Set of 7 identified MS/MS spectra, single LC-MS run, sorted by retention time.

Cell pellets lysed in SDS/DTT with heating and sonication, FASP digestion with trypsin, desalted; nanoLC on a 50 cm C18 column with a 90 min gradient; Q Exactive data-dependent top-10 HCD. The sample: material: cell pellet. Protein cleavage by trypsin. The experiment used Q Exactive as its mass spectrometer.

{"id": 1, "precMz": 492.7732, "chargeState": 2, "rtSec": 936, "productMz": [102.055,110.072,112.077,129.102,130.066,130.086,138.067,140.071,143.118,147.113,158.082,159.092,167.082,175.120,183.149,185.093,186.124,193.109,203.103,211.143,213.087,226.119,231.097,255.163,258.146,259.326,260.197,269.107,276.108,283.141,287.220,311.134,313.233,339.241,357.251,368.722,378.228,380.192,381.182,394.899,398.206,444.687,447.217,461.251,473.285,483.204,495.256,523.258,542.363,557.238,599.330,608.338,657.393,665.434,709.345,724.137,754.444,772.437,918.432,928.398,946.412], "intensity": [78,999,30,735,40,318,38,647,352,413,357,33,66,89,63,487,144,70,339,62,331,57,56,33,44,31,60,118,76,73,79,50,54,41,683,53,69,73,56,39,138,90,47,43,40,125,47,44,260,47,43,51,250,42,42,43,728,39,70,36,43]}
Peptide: ETPDGKPLK - 99%
Monoisotopic mass: 983.5288 Da; Intensity explained: 47%; Bonds covered: 6 of 8
Peak assignments:
- y1-H2O+, 129.102
- y7+, 754.444
- y3+, 357.251
- y1+, 147.113
- a2+, 203.103
- b2-H2O+, 213.087
- y1-NH3+, 130.086
- y5+, 542.363
- y6+, 657.393
- PDGK internal, 398.206
- a1+, 102.055
- y2+, 260.197
- b2+, 231.097
- y7-H2O++, 368.722
- PDGKPL internal, 608.338
- PDGKP internal, 495.256
- y3-H2O+, 339.241

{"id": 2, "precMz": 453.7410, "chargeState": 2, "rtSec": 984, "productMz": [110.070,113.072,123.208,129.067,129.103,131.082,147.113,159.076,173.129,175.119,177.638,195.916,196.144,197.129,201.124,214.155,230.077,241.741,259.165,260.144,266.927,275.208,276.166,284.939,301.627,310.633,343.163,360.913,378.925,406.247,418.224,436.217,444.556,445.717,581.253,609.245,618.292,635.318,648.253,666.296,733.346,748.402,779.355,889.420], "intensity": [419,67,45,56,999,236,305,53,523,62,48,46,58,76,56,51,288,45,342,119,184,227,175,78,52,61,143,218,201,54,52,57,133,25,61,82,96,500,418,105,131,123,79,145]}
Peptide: ASINDMKK - 99%
Monoisotopic mass: 905.4641 Da; Intensity explained: 38%; Bonds covered: 6 of 7
Peak assignments:
- y1-H2O+, 129.103
- y5+, 635.318
- y1+, 147.113
- a2+, 131.082
- y2+, 275.208
- IND internal, 343.163
- y6+, 748.402
- y5-NH3+, 618.292
- y3+, 406.247
- b2+, 159.076
- y7++, 418.224

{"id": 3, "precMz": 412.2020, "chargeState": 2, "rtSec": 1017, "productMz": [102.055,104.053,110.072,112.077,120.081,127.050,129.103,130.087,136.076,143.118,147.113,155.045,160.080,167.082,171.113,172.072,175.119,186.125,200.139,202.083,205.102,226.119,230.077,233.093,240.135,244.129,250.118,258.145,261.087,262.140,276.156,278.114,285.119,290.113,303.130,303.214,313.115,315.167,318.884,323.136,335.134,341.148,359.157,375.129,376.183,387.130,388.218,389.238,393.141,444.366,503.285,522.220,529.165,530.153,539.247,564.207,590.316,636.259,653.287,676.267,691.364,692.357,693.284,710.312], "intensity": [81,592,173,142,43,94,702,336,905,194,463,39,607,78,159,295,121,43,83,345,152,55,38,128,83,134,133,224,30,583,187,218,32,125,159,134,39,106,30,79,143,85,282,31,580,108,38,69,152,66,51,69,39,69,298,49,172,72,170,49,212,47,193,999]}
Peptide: IGNYNDK - 99%
Monoisotopic mass: 822.3872 Da; Intensity explained: 61%; Bonds covered: 6 of 6
Peak assignments:
- y6+, 710.312
- imm(Y), 136.076
- y1-H2O+, 129.103
- y2+, 262.140
- y3+, 376.183
- y1+, 147.113
- ND-CO internal, 202.083
- y1-NH3+, 130.087
- y4+, 539.247
- GN internal, 172.072
- y3-NH3+, 359.157
- NY internal, 278.114
- a2+, 143.118
- y6-NH3+, 693.284
- y5+, 653.287
- b2+, 171.113
- YND internal, 393.141
- GNY internal, 335.134
- y2-H2O+, 244.129
- NY-CO internal, 250.118
- y5-NH3+, 636.259
- y4-NH3+, 522.220
- ND internal, 230.077

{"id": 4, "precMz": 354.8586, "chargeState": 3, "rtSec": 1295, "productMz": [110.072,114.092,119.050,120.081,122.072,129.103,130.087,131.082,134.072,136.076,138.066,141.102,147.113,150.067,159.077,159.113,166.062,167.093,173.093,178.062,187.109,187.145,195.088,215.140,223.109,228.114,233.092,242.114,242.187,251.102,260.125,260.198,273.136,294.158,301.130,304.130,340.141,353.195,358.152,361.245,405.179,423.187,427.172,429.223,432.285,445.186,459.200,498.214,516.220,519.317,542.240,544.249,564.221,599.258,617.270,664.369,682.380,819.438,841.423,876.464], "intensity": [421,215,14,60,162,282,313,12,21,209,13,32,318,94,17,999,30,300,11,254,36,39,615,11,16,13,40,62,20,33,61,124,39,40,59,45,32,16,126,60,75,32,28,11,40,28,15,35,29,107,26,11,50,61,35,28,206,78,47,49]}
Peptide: SVGHYSATLK - 99%
Monoisotopic mass: 1061.5506 Da; Intensity explained: 78%; Bonds covered: 8 of 9
Peak assignments:
- a2+, 159.113
- GH internal, 195.088
- imm(H), 110.072
- y1+, 147.113
- y1-NH3+, 130.087
- GH-CO internal, 167.093
- y1-H2O+, 129.103
- imm(Y), 136.076
- y6+, 682.380
- GHY internal, 358.152
- y2+, 260.198
- y5+, 519.317
- y7+, 819.438
- SAT-H2O internal, 242.114
- SAT internal, 260.125
- y3+, 361.245
- HY internal, 301.130
- y8+, 876.464
- YS-H2O internal, 233.092
- VGH internal, 294.158
- y4+, 432.285
- HY-CO internal, 273.136
- TL-CO internal, 187.145
- b2+, 187.109
- YS internal, 251.102
- YSAT internal, 423.187
- y6-H2O+, 664.369
- GHYS internal, 445.186
- y2-H2O+, 242.187
- SA internal, 159.077
- YS-CO internal, 223.109
- HYSA internal, 459.200
- SA-CO internal, 131.082
- TL internal, 215.140
- b5+, 544.249
- AT internal, 173.093

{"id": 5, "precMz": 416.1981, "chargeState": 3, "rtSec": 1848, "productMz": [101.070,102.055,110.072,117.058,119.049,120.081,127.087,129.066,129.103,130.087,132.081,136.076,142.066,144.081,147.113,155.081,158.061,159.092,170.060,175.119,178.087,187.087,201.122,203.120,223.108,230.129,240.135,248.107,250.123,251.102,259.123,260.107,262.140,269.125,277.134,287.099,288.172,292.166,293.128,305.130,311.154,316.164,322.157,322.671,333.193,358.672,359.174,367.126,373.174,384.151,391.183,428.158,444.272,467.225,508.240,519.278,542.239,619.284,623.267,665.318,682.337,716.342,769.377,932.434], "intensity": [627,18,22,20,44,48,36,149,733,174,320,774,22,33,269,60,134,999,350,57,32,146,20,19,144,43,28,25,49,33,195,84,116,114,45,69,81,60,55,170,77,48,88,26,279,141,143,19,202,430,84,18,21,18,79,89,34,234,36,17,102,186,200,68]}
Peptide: GAWYSYKEDK - 99%
Monoisotopic mass: 1245.5666 Da; Intensity explained: 56%; Bonds covered: 8 of 9
Peak assignments:
- imm(W), 159.092
- imm(Y), 136.076
- y1-H2O+, 129.103
- a2+, 101.070
- y1+, 147.113
- y3-H2O+, 373.174
- y6+, 769.377
- y1-NH3+, 130.087
- b2+, 129.066
- y3-H2O++, 187.087
- YS-CO internal, 223.108
- y2+, 262.140
- y5+, 682.337
- y4+, 519.278
- y3+, 391.183
- SYKE internal, 508.240
- y7+, 932.434
- YK internal, 292.166
- YS internal, 251.102
- imm(E), 102.055
- y5-NH3+, 665.318

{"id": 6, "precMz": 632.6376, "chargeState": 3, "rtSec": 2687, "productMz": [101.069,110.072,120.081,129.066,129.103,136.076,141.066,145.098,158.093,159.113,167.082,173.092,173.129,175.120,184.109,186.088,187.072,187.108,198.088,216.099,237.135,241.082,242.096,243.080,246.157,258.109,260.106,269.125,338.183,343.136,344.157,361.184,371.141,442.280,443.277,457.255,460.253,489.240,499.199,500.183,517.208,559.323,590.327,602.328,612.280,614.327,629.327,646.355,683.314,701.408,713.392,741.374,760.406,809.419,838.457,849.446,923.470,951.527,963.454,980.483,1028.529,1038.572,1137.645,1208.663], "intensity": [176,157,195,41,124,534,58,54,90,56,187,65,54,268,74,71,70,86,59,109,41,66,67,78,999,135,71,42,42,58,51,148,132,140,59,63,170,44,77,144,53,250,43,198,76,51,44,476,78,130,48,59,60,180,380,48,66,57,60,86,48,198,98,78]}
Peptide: QMQELANTGNYSVVDAR - 99%
Monoisotopic mass: 1894.8843 Da; Intensity explained: 60%; Bonds covered: 11 of 16
Peak assignments:
- y2+, 246.157
- imm(Y), 136.076
- y6+, 646.355
- y1+, 175.120
- y5+, 559.323
- y7+, 809.419
- y4+, 460.253
- y3+, 361.184
- b4-NH3+, 500.183
- QE internal, 258.109
- b3-NH3+, 371.141
- NT internal, 216.099
- y1-NH3+, 158.093
- y9+, 980.483
- SV internal, 187.108
- b6-H2O+, 683.314
- b2-NH3+, 243.080
- b4-H2O+, 499.199
- b5-H2O+, 612.280
- AN internal, 186.088
- b2+, 260.106
- DA internal, 187.072
- b2-H2O+, 242.096
- y8+, 923.470
- y9-NH3+, 963.454
- NT-H2O internal, 198.088
- SV-CO internal, 159.113
- b4+, 517.208
- y3-NH3+, 344.157
- y6-NH3+, 629.327
Another precursor seems to contribute: KSQVFSTAADGQTAVSIHVLQGER (4+), giving y4+ 489.240, y5+ 602.328, y7+ 838.457, b8+ 849.446, y9+ 1038.572, y10+ 1137.645

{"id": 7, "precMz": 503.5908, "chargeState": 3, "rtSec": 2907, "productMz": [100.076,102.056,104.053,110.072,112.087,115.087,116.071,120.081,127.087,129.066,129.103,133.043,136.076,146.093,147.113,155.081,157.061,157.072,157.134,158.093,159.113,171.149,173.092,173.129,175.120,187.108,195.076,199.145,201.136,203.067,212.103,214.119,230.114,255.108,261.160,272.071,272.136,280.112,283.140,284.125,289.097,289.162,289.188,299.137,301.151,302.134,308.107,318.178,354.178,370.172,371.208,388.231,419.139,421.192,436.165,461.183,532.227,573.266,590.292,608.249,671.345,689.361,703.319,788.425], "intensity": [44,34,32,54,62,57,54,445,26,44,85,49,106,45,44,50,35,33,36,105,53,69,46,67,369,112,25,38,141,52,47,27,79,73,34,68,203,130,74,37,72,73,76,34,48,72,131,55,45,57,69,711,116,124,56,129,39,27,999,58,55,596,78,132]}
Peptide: ATQC[Carbamidomethyl]FLVVSDVNR - 99%
Monoisotopic mass: 1507.7453 Da; Intensity explained: 78%; Bonds covered: 10 of 12
Peak assignments:
- y5+, 590.292
- y3+, 388.231
- y6+, 689.361
- imm(F), 120.081
- y1+, 175.120
- y2-NH3+, 272.136
- y7+, 788.425
- C[Carbamidomethyl]F internal, 308.107
- C[Carbamidomethyl]F-CO internal, 280.112
- b4+, 461.183
- C[Carbamidomethyl]FL internal, 421.192
- VS internal, 187.108
- y1-NH3+, 158.093
- TQ internal, 230.114
- b6-H2O+, 703.319
- b3-H2O+, 283.140
- y2+, 289.162
- VSD internal, 302.134
- QC[Carbamidomethyl] internal, 289.097
- VV-CO internal, 171.149
- y3-NH3+, 371.208
- imm(R-NH3), 112.087
- b5+, 608.249
- QC[Carbamidomethyl]F internal, 436.165
- y6-H2O+, 671.345
- VS-CO internal, 159.113
- SD internal, 203.067
- b2-H2O+, 155.081
- imm(C(cam)), 133.043
- b3+, 301.151
- TQ-H2O internal, 212.103
- b2+, 173.092
- VV internal, 199.145
- b3-NH3+, 284.125
- FL internal, 261.160
- VN internal, 214.119
- y5-NH3+, 573.266